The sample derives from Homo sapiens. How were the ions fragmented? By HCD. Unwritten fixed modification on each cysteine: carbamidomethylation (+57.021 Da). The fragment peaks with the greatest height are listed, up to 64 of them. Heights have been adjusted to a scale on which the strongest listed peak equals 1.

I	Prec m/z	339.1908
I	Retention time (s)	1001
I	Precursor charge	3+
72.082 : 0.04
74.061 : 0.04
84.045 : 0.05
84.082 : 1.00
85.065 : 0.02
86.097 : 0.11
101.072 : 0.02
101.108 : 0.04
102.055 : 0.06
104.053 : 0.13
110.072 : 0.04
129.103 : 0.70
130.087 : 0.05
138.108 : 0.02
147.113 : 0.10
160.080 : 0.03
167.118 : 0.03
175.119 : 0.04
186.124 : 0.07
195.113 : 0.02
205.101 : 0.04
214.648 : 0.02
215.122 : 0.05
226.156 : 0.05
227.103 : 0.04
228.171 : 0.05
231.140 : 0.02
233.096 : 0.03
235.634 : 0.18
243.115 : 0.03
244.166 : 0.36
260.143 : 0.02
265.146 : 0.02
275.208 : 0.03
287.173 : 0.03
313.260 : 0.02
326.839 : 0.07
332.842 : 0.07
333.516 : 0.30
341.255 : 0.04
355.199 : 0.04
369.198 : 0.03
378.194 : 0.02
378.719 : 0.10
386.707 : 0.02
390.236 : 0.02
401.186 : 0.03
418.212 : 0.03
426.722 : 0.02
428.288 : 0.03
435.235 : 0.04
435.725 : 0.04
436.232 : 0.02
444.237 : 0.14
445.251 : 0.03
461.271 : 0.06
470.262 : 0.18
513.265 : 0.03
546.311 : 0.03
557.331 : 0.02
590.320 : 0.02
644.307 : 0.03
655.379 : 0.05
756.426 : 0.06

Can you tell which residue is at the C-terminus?
K, lysine.

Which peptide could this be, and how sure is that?
KMTGKPEPK, very likely

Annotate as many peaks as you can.
84.082 Imm-K-NH3; 129.103 y1-H2O; 244.166 y2; 333.516 precursor-NH3^3; 235.634 y4^2; 470.262 y4; 444.237 y8^2; 104.053 Imm-M; 378.719 y7^2; 147.113 y1; 186.124 int. GK; 102.055 Imm-E; 756.426 y7; 655.379 y6; 84.045 Imm-E-H2O; 130.087 y1-NH3; 226.156 y2-H2O; 101.108 a1; 74.061 y1^2; 227.103 int. PE; 435.725 y8-NH3^2; 355.199 y3-H2O; 435.235 b8^2; 205.101 int. MT-CO; 418.212 b4; 401.186 b4-NH3; 243.115 b2-NH3; 233.096 int. MT; 546.311 b5; 287.173 int. TGK; 386.707 b7^2; 378.194 b7-NH3^2; 426.722 b8-NH3^2; 265.146 b5-NH3^2; 260.143 b2